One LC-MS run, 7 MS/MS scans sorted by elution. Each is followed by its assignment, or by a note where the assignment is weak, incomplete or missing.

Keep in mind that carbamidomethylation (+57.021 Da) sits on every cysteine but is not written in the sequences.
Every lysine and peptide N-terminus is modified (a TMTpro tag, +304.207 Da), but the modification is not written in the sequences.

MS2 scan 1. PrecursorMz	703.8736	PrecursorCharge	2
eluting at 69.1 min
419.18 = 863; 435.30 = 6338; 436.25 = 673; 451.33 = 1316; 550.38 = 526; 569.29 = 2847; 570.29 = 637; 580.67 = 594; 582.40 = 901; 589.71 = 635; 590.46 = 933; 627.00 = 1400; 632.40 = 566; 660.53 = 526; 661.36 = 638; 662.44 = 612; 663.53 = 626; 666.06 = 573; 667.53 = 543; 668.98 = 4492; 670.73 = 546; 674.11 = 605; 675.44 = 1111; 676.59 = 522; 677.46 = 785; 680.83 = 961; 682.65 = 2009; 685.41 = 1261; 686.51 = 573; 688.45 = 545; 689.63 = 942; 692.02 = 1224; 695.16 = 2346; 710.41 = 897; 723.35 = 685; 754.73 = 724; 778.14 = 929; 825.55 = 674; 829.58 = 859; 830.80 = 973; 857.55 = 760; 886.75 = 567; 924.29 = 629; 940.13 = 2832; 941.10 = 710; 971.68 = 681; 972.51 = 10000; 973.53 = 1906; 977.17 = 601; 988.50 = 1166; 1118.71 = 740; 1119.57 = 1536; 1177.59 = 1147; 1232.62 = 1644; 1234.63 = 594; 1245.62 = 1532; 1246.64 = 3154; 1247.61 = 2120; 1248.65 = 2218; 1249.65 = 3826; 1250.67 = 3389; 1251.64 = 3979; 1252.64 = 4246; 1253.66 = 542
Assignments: 419.18: b(1) | 435.30: y(3) | 436.25: y(3) 13C | 550.38: y(4) | 582.40: b(2) | 695.16: p-18^2 | 710.41: b(3) | 825.55: y(6) | 857.55: b(4) | 972.51: b(5) | 973.53: b(5) 13C | 988.50: y(7) | 1119.57: b(6) | 1232.62: b(7)
Best match: NYQFDFLR
Posterior probability: 0.99
Calculated mass: 1405.7315 Da
Mass error: +0.8 ppm
Explained intensity: 32%
Source protein: Splicing factor 3A subunit 1 (SF3A1, Q15459)
Precursor neutral mass: 1405.733 Da
Order not shown by the fragments: none

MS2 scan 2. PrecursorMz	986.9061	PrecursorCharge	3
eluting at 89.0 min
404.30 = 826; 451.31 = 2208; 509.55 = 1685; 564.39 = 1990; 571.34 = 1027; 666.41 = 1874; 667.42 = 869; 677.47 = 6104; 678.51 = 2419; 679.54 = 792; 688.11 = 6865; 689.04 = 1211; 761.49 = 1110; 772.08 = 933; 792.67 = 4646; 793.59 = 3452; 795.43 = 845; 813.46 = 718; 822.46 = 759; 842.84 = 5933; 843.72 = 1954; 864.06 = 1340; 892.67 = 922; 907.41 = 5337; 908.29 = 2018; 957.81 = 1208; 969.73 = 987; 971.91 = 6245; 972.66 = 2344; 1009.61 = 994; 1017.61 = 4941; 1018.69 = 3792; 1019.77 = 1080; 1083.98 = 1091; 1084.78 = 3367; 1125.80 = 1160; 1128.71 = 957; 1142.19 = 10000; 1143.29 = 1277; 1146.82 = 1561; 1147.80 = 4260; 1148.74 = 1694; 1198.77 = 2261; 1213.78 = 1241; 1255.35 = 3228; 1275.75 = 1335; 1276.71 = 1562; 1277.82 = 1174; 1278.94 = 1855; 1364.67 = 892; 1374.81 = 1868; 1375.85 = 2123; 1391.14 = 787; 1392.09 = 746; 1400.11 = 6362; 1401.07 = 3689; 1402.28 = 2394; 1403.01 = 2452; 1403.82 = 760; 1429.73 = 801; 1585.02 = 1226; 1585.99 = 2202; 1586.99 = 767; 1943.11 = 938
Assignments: 404.30: b(1) | 451.31: y(1) | 509.55: y(6)^2 | 564.39: y(2) | 666.41: b(3) | 667.42: b(3) 13C | 677.47: y(3) | 678.51: y(3) 13C | 688.11: y(9)^2 or b(6)^2 | 795.43: b(4) | 842.84: b(9)^2 | 907.41: b(10)^2 | 971.91: b(11)^2 | 1009.61: y(12)^2 | 1017.61: y(6) | 1018.69: y(6) 13C | 1083.98: b(13)^2 | 1128.71: y(7)-18 | 1275.75: y(8) | 1374.81: y(9) or b(6) | 1585.02: y(11) or b(8)
Best match: VFDEFKPLVEEPQN(deam)LIK
Posterior probability: 0.90
Calculated mass: 2957.6935 Da
Mass error: +1.0 ppm
Explained intensity: 41%
Source protein: Albumin (ALB, P02768)
Precursor neutral mass: 2957.696 Da
Order not shown by the fragments: F2-D3, K6-V9, P12-Q13

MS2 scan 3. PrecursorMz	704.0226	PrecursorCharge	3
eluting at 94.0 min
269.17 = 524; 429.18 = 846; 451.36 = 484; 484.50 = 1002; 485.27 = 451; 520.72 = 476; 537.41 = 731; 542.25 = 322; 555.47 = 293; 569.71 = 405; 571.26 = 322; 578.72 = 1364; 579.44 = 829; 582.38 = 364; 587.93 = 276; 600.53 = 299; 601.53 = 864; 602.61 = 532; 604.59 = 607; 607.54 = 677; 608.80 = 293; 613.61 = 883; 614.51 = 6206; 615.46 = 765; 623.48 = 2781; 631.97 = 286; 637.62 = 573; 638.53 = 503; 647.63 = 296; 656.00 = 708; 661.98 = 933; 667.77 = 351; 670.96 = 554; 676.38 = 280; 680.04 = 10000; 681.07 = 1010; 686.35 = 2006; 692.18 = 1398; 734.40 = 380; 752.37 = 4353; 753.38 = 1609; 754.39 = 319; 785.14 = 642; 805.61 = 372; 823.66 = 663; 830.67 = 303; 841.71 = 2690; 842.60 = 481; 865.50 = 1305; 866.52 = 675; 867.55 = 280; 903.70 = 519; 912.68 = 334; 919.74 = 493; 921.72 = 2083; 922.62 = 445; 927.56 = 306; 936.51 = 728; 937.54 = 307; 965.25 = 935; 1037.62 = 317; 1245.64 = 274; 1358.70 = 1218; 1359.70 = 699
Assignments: 269.17: y(2) | 429.18: y(3) | 542.25: y(4) | 578.72: b(8)-18^2 | 582.38: b(2) | 587.93: b(8)^2 | 614.51: b(9)-18^2 | 623.48: b(9)^2 | 670.96: b(10)-18^2 | 680.04: b(10)^2 | 734.40: y(6)-18 | 752.37: y(6) | 753.38: y(6) 13C | 841.71: b(13)^2 | 865.50: y(7) | 866.52: y(7) 13C | 921.72: b(14)^2 | 936.51: y(8) | 937.54: y(8) 13C | 965.25: b(15)^2 | 1037.62: y(9) | 1245.64: b(9) | 1358.70: b(10) | 1359.70: b(10) 13C
Best match: YNPGSYSTAIPLLCSY
Posterior probability: 0.99
Calculated mass: 2109.0413 Da
Mass error: +2.2 ppm
Explained intensity: 64%
Source protein: Retinol-binding protein 3 (RBP3, P10745)
Precursor neutral mass: 2109.046 Da
Order not shown by the fragments: Y1-N2, P3-S7, P11-L12

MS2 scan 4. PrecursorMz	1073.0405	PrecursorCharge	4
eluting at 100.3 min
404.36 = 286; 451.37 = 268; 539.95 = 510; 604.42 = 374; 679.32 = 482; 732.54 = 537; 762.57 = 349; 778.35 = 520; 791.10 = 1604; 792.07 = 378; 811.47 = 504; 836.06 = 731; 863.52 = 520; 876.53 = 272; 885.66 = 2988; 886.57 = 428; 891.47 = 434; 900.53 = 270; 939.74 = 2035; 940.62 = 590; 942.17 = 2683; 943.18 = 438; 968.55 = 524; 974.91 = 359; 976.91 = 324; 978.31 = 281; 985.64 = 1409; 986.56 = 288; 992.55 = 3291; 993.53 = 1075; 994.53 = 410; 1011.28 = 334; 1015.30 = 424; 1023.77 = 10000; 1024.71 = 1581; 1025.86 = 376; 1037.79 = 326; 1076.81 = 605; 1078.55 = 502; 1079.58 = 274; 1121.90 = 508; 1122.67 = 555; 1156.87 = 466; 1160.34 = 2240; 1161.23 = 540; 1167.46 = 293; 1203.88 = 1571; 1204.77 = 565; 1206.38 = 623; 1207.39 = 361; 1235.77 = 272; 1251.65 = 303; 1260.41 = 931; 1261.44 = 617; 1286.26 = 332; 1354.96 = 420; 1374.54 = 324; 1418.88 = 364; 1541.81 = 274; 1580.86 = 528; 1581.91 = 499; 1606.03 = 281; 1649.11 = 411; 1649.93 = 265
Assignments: 404.36: b(1) | 539.95: y(9)^2 | 604.42: b(3) | 732.54: b(4) | 791.10: y(13)^2 | 811.47: y(6) | 863.52: b(5) | 885.66: b(13)^2 | 939.74: y(16)^2 | 942.17: b(14)^2 | 985.64: b(15)^2 | 992.55: b(6) | 993.53: b(6) 13C | 1023.77: y(18)^2 | 1078.55: y(9) | 1079.58: y(9) 13C | 1160.34: y(20)^2 | 1203.88: y(21)^2 | 1260.41: y(22)^2 | 1541.81: b(11) | 1580.86: y(13) | 1581.91: y(13) 13C
Best match: VTVQMEPSDSYEVLSCIPAPSLPYNQPGICYTLVR at M+1
Posterior probability: 0.98
Calculated mass: 4287.1226 Da
Explained intensity: 65%
Source protein: Coatomer subunit gamma-2 (COPG2, Q9UBF2)
Precursor neutral mass: 4288.133 Da (M+1 peak)
Order not shown by the fragments: T2-V3, P7-Y11, E12-V13, C16-I17, P18-A19, P20-L22, P23-Q26, P27-I29, C30-R35

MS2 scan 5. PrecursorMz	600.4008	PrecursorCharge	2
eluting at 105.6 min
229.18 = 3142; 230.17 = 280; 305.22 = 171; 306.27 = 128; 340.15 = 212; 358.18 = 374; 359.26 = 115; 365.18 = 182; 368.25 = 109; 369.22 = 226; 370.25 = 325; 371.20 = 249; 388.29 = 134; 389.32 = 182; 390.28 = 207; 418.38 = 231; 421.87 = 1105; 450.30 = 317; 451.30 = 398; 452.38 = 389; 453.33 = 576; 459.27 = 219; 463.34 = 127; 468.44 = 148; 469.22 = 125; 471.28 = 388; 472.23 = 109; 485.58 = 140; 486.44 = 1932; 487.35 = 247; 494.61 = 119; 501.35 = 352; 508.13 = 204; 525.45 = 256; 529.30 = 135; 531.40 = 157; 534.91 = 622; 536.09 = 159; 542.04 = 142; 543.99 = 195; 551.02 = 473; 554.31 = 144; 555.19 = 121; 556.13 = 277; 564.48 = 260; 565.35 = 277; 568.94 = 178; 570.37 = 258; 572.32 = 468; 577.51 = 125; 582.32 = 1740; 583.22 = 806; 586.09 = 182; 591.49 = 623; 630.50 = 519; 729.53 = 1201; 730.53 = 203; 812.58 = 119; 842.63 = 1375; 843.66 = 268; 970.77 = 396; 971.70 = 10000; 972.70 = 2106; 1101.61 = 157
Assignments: 229.18: y(2) | 340.15: y(3)-18 | 358.18: y(3) | 359.26: y(3) 13C | 390.28: a(1) | 418.38: b(1) | 453.33: y(4)-18 | 471.28: y(4) | 472.23: y(4) 13C | 570.37: y(5) | 591.49: p-18^2 | 630.50: b(3) | 729.53: b(4) | 730.53: b(4) 13C | 842.63: b(5) | 843.66: b(5) 13C | 971.70: b(6) | 972.70: b(6) 13C
Best match: ILVVIEPL
Posterior probability: 0.99
Calculated mass: 1198.7862 Da
Mass error: +0.7 ppm
Explained intensity: 59%
Source protein: Splicing factor 3B subunit 1 (SF3B1, O75533)
Precursor neutral mass: 1198.787 Da
Order not shown by the fragments: L2-V3, P7-L8

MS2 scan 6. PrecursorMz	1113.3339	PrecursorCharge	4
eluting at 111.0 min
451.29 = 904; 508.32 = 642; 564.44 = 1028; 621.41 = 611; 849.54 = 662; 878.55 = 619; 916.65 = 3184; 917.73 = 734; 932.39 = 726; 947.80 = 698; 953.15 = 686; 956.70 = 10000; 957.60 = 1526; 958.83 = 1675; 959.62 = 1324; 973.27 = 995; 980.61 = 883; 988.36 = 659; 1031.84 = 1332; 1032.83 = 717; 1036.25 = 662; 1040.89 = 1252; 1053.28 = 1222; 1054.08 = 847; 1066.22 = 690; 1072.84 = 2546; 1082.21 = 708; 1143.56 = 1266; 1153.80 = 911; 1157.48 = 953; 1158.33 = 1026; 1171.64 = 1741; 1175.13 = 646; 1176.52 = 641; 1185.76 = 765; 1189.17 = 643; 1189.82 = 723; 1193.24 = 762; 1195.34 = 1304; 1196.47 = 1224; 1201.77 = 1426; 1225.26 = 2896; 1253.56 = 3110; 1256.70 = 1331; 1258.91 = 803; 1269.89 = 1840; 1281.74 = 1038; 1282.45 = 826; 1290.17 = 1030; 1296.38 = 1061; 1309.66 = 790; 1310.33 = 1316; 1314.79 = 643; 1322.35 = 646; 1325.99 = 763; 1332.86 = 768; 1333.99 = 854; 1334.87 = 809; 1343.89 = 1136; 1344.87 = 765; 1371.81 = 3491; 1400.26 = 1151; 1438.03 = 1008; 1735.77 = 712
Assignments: 451.29: y(1) | 508.32: y(2) | 621.41: y(3) | 1031.84: y(17)^2 | 1153.80: y(19)^2 | 1176.52: b(8) | 1189.17: y(20)^2 | 1195.34: b(19)^2 | 1253.56: y(21)^2 | 1309.66: y(22)^2 | 1333.99: y(10) | 1334.87: y(10) 13C
Best match: MIQTPDADLDVTN(deam)IIQADEPTTLTTNALDLNSVLGK
Posterior probability: 0.35
Competing matches: MIQTPDADLDVTNIIQADEPTTLTTN(deam)ALDLNSVLGK, 0.15; MIQTPDADLDVTNIIQ(deam)ADEPTTLTTNALDLNSVLGK, 0.15; MIQTPDADLDVTNIIQADEPTTLTTNALDLN(deam)SVLGK, 0.10; something else, 0.25
Precursor neutral mass: 4449.306 Da

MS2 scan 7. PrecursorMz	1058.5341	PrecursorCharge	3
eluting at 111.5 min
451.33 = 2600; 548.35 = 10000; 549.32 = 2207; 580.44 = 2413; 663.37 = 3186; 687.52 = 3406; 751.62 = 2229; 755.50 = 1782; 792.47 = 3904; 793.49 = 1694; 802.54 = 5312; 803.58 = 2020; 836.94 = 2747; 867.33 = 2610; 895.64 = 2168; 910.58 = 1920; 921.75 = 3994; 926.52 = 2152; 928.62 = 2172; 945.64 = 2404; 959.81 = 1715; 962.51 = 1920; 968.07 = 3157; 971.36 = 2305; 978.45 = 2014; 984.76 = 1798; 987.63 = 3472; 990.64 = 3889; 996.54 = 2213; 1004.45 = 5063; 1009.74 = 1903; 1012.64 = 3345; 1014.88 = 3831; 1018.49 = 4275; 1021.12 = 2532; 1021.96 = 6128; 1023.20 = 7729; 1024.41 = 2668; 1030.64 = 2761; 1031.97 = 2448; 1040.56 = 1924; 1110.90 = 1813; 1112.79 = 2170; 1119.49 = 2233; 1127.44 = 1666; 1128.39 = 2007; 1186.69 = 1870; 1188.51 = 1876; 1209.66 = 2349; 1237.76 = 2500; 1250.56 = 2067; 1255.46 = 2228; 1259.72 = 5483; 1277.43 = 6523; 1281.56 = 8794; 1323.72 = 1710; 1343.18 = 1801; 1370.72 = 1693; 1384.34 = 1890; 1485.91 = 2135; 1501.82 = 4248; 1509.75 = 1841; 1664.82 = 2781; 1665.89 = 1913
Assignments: 451.33: y(1) | 548.35: y(2) | 549.32: y(2) 13C | 663.37: y(3) | 687.52: b(4) | 751.62: b(11)^2 | 755.50: y(9)^2 | 792.47: y(4) | 793.49: y(4) 13C | 802.54: b(5) | 803.58: b(5) 13C | 836.94: y(10)^2 | 1012.64: b(7) | 1186.69: y(16)^2 | 1323.72: y(8) | 1343.18: y(19)^2 | 1370.72: b(10) | 1501.82: b(11) | 1509.75: y(9) | 1664.82: b(12) | 1665.89: b(12) 13C
Best match: AIVVDPLN(deam)GWMYWTDWEEDPK
Posterior probability: 0.90
Calculated mass: 3172.5713 Da
Mass error: +2.9 ppm
Explained intensity: 33%
Source protein: Prolow-density lipoprotein receptor-related protein 1 (LRP1, Q07954)
Precursor neutral mass: 3172.580 Da
Order not shown by the fragments: A1-I2, P6-L7, N8-W10, T14-E17

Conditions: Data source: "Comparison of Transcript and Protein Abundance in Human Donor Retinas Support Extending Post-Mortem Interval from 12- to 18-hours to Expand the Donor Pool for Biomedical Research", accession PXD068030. The sample was obtained from Homo sapiens. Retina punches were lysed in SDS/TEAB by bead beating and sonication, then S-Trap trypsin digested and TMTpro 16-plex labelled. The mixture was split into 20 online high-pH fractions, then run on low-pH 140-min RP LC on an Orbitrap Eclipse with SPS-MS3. Experimental condition: material: retina (macular punch inferior to fovea); mixed in multiplex: post-mortem interval 12 h and 18 h, 7 donors; fraction: high pH fraction 29% acetonitrile. Proteins were cut into peptides with trypsin. The fragmentation method was CID, and the measurements were made on Orbitrap Eclipse. Fragment masses are of low resolution, good to about 0.5 m/z.